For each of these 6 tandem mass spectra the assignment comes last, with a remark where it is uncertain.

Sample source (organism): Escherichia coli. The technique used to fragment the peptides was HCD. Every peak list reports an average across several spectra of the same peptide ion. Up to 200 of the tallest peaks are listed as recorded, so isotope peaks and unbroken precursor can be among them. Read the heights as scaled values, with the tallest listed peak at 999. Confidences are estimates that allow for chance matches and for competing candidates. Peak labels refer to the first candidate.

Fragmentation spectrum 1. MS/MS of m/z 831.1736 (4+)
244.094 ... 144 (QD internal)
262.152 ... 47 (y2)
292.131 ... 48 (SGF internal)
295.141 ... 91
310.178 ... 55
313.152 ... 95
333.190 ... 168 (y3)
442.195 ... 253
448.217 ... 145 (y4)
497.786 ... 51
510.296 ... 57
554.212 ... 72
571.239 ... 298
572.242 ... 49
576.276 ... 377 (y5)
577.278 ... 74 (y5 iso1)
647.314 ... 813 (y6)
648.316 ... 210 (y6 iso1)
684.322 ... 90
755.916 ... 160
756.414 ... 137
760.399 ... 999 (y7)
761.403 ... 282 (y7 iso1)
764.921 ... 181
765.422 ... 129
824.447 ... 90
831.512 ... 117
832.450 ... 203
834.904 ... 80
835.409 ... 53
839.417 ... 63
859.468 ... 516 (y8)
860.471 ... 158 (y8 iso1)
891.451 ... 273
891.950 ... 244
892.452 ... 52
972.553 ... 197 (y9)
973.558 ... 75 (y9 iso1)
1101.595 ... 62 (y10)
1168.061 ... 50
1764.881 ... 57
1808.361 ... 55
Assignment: KSGFIN[Deamidated]KEGTRPAVVIPT[Phospho]N[Deamidated]EELVIAQDASR (confidence 35%); alternatively KS[Phospho]GFIN[Deamidated]KEGTRPAVVIPTN[Deamidated]EELVIAQDASR (confidence 35%); alternatively KSGFIN[Deamidated]KEGT[Phospho]RPAVVIPTN[Deamidated]EELVIAQDASR (confidence 15%)
Taxon: Escherichia coli

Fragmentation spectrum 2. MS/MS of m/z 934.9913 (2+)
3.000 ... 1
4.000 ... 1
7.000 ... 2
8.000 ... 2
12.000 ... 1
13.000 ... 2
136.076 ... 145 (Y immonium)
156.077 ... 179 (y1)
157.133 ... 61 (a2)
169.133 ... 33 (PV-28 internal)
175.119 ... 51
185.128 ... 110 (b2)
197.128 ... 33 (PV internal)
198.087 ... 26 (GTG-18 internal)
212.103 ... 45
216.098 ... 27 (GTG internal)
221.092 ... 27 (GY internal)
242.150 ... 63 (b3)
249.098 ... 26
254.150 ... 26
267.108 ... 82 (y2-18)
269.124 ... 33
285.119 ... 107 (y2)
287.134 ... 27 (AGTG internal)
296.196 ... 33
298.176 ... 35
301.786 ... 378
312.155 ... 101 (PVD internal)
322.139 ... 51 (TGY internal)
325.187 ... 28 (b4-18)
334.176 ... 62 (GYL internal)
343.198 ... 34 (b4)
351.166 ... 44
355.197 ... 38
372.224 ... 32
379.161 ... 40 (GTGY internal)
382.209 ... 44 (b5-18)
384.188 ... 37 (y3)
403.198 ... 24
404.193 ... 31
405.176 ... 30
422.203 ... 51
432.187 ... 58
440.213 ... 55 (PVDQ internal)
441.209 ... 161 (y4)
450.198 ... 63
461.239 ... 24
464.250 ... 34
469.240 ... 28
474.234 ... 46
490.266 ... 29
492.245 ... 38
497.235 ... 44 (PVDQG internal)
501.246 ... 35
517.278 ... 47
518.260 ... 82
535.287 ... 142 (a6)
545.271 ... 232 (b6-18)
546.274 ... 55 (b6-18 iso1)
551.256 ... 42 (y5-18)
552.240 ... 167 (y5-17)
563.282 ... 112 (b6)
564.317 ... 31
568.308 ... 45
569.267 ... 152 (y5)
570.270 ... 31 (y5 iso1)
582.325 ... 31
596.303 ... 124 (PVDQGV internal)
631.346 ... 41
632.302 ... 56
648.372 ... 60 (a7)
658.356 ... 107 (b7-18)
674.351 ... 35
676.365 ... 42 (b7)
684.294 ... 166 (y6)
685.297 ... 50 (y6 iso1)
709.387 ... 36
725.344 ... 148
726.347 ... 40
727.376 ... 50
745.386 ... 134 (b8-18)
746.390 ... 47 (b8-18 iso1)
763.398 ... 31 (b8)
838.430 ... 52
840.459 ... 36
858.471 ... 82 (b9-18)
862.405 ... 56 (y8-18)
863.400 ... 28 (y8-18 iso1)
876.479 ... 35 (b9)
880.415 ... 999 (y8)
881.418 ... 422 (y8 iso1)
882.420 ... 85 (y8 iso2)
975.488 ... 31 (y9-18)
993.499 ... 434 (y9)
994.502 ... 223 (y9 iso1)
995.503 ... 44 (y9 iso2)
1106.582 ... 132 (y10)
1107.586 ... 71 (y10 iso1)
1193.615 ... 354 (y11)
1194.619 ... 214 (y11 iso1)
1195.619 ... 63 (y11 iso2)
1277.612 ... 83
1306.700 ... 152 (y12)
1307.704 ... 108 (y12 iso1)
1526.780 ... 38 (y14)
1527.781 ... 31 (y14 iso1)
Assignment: LAGTGYLSILPVDQGVEH (confidence 99%)
Molecular formula: C84H133N21O27
Theoretical neutral mass: 1867.9680 Da
Intensity explained: 77%
Taxon: Escherichia coli

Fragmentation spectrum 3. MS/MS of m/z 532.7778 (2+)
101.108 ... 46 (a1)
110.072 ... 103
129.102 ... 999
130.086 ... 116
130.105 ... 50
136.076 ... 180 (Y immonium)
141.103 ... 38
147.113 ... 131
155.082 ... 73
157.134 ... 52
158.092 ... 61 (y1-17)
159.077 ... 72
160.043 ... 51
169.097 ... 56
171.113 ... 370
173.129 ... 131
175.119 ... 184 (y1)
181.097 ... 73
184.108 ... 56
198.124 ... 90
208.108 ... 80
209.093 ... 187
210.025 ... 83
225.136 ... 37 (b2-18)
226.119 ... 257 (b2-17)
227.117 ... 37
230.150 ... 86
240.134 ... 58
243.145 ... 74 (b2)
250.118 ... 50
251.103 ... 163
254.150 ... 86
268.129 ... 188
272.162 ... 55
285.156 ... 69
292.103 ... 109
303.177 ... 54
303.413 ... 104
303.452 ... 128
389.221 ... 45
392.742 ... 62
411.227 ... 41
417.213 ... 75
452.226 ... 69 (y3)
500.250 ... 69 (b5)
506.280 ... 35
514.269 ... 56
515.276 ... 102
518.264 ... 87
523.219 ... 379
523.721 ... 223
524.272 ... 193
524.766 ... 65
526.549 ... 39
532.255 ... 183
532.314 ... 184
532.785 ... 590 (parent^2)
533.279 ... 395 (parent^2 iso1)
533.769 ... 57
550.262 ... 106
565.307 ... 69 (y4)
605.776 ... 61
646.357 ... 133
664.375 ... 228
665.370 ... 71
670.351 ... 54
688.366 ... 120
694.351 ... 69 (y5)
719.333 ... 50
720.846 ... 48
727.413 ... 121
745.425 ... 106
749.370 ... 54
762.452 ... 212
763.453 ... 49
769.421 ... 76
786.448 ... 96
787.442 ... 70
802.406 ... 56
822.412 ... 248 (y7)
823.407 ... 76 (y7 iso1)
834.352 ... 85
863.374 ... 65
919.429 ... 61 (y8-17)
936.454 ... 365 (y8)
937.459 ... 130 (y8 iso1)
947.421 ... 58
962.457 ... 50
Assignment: KNGAEIYNR (confidence 99%)
Molecular formula: C45H73N15O15
Theoretical neutral mass: 1063.5411 Da
Intensity explained: 28%

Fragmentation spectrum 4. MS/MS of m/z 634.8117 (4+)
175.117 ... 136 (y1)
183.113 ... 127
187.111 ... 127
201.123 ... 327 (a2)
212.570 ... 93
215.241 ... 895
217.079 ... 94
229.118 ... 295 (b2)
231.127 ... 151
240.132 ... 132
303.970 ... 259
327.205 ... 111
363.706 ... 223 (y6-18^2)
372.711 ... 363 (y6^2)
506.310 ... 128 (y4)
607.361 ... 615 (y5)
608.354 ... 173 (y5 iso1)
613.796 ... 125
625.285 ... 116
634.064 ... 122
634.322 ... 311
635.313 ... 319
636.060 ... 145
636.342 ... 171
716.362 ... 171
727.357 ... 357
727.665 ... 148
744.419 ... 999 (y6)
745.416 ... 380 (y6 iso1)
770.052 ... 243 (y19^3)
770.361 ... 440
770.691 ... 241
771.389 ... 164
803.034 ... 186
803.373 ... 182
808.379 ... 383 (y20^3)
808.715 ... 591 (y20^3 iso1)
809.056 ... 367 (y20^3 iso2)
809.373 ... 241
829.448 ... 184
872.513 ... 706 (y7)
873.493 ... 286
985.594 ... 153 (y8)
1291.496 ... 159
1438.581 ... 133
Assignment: LDEGC[Carbamidomethyl]TERDDVNFLKHTLAFR (confidence 90%)
Molecular formula: C109H170N32O36S
Theoretical neutral mass: 2535.2176 Da
Intensity explained: 50%
Taxon: Escherichia coli

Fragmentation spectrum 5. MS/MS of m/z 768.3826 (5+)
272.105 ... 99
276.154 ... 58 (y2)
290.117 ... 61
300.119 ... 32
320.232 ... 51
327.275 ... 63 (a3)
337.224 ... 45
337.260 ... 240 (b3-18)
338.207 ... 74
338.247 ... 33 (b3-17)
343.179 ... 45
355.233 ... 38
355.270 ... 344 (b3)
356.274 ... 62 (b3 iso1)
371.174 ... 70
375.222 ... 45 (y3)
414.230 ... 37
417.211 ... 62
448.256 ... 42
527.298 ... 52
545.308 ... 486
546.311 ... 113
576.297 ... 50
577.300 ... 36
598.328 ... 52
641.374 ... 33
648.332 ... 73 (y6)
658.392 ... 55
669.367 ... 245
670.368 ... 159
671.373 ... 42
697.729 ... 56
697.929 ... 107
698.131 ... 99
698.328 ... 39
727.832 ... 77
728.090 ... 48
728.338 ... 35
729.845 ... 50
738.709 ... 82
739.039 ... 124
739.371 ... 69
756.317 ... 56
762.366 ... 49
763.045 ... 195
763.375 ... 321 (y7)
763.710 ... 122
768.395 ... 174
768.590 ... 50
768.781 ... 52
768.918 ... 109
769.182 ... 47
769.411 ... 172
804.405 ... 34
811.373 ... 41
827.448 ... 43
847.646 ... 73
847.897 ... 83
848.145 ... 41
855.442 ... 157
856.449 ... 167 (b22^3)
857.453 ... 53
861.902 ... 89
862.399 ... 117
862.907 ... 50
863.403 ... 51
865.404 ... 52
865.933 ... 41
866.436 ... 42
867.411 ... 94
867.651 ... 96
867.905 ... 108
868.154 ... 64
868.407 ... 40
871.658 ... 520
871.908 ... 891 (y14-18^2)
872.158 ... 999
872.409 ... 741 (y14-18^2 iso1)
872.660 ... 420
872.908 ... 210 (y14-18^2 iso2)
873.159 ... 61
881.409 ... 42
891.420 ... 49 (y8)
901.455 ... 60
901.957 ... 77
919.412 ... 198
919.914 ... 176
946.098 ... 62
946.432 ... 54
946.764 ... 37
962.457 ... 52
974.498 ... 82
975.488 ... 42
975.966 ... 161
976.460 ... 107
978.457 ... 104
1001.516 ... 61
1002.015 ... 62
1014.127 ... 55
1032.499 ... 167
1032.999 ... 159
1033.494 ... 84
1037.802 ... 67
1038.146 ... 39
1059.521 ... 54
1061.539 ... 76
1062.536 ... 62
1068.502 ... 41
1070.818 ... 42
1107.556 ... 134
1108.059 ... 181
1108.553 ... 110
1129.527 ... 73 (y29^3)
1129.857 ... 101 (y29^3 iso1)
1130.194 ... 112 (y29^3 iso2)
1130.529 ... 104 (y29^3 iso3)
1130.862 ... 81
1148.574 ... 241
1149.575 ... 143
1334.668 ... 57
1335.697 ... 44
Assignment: KLIPPSQTFPRPAPMSEAEFRWEHNQDAMAVEK (confidence 90%)
Molecular formula: C171H261N47O50S2
Theoretical neutral mass: 3836.8767 Da
Intensity explained: 26%
Taxon: Escherichia coli

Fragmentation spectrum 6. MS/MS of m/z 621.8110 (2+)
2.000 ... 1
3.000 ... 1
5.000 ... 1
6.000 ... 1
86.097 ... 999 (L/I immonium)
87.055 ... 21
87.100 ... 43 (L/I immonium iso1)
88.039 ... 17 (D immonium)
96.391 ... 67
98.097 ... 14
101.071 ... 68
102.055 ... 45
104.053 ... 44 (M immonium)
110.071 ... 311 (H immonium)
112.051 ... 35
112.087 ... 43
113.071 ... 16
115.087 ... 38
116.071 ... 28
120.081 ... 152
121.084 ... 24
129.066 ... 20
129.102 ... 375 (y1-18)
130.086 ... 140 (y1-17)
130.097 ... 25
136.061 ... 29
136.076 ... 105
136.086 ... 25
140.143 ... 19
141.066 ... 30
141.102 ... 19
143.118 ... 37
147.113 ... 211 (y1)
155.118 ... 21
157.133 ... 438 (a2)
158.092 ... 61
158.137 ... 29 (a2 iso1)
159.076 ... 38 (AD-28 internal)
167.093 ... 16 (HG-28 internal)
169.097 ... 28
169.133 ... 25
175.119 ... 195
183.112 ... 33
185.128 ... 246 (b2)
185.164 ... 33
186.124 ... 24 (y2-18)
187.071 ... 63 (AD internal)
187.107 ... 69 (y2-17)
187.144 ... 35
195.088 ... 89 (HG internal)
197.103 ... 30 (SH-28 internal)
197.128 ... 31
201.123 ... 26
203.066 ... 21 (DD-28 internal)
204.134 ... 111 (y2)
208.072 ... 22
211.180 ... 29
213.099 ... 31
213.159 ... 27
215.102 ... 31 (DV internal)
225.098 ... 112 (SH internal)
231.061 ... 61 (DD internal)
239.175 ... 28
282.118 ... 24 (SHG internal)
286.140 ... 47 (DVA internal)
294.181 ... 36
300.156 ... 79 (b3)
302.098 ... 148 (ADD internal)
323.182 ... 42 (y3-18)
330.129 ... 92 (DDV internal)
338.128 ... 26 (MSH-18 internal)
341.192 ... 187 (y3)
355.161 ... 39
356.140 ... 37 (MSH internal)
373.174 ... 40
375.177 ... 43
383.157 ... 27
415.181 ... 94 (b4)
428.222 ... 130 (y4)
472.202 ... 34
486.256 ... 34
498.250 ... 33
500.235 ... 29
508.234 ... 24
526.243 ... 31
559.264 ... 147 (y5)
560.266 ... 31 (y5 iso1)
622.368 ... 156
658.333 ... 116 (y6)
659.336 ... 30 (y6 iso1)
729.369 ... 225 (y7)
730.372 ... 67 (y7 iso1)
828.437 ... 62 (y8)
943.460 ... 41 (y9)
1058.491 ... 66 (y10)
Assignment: LADDVAVMSHGK (confidence 99%)
Molecular formula: C52H87N15O18S
Theoretical neutral mass: 1241.6074 Da
Intensity explained: 72%